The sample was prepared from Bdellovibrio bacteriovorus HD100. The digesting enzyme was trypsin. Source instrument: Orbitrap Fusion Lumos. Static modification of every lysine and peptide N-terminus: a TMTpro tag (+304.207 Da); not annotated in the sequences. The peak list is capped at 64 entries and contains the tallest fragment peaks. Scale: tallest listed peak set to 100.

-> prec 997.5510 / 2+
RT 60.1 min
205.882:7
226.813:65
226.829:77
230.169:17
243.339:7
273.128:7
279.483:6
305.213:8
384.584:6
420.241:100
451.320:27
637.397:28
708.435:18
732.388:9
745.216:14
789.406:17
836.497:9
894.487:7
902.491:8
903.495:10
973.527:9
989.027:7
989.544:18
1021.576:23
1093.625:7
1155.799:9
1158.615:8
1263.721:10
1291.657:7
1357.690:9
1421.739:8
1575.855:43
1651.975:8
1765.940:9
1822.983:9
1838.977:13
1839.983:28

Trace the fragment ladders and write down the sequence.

Precursor record: m/z 997.5510 | charge 2+ | neutral mass 1993.087 Da.

Take water plus a proton (19.018) as the start and read the y series from the C-terminus:
y1 451.320: +432.302 = K(+304.21)
y2 637.397: +186.077 = W
y3 708.435: +71.038 = A
y4 836.497: +128.062 = Q
y6 1021.576: +185.079 = a gap, perhaps A + N, or G + Q
Subtracting the last y ion from MH+: 972.52 = an unassigned stretch

b series (read from the N-terminus; start 1.007, a proton):
b1 420.241: +419.234 = D with the terminal +304.21
b 732.388: +312.147 = an unassigned stretch
b 789.406: +57.018 = G
b 902.491: +113.085 = L/I
b 973.527: +71.036 = A
b 1158.615: +185.088 = a gap, perhaps A + N, or G + Q

So far the sequence reads D<gap 312.147>GLA<gap 185.088>QAWK, with masses in place of the unread parts. L stands for leucine or isoleucine, which have the same mass.

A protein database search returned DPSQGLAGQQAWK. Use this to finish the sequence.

- PSQ: calculated 312.143, observed 312.147
- GQ: calculated 185.080, observed 185.088
The peptide's calculated mass is 1993.088 Da.

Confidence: high, 99%
Matched peaks: {"tag ion": 305.21, "b_1": 420.24, "y_1": 451.32, "y_2": 637.40, "y_3": 708.44, "b_4": 732.39, "b_5": 789.41, "y_4": 836.50, "b_6": 902.49, "b_7": 973.53, "prec-NH3^2": 989.03, "y_6": 1021.58, "b_9": 1158.62, "b_11": 1357.69}